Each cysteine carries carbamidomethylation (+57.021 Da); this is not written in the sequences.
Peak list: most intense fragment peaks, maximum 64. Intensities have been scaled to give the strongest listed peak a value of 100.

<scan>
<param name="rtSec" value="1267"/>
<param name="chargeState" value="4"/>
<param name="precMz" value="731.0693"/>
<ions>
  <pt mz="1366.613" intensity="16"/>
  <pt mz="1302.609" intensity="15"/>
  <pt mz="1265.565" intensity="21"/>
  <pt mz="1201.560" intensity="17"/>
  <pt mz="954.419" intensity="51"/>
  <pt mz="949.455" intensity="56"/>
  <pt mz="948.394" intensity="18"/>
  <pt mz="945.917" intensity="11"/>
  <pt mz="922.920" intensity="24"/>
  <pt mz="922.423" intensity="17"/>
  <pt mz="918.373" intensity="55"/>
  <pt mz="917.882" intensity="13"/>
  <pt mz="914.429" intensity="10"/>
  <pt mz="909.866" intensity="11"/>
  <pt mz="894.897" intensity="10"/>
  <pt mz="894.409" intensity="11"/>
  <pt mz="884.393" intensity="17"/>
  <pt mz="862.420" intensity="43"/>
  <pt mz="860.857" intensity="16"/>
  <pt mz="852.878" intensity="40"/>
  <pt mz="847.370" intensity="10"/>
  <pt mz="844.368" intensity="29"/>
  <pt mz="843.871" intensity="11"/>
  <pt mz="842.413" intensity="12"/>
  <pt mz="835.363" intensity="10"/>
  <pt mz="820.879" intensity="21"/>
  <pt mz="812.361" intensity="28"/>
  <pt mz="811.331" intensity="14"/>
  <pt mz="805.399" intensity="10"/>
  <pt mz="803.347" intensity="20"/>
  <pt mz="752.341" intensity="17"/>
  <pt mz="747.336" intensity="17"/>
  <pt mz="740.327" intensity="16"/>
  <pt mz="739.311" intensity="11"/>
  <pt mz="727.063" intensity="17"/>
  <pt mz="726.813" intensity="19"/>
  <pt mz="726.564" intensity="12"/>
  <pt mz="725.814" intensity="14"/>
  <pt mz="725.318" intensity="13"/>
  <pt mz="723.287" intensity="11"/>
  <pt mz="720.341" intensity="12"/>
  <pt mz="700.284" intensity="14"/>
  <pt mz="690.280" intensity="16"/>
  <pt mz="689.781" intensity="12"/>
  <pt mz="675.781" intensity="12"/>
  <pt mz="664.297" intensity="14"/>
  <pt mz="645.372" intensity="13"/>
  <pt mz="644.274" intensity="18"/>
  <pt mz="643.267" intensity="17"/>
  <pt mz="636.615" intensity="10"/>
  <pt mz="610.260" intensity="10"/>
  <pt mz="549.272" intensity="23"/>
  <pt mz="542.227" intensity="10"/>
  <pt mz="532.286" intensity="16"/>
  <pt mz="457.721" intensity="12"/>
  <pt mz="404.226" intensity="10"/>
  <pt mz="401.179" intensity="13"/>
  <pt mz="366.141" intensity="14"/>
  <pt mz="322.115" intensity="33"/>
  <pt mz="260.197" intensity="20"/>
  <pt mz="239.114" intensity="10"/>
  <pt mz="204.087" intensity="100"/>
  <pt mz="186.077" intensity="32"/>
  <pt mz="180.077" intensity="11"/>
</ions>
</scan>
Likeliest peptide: ERDLERDSGCCVQNDHSGCIQTQR as its M+1 isotope
Chance of being right: 0.45
Other possibilities: ERDLERDSGCCVQN[+0.9840]DHSGCIQTQR - 0.40; something else - 0.15
The extra dalton could be deamidation or an isotope peak.
Species: Homo sapiens
Interpreted peaks (best match): 401.179 [b3], 404.226 [y3], 457.721 [b7^2], 532.286 [y4], 645.372 [y5], 689.781 [b11^2], 690.280 [b11^2 iso1], 726.564 [prec-17^4], 726.813 [prec-17^4 iso1], 727.063 [prec-17^4 iso2], 739.311 [b12^2], 803.347 [b13^2], 805.399 [y6], 862.420 [y7], 914.429 [b7], 917.882 [b15^2], 949.455 [y8], 1201.560 [y10]

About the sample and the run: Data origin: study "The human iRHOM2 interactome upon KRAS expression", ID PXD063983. This sample is of Homo sapiens origin. Conditions of this sample: material: cells (anti-HA immunoprecipitate); genotype: HA-iRhom2 wild type; treatment: KRAS G12V expression; medium: DMEM high glucose with 10% FBS; extract: anti-HA pull-down, on-bead tryptic digest. Digestion protease: trypsin. Fragmentation was carried out by HCD, with Q Exactive as the instrument.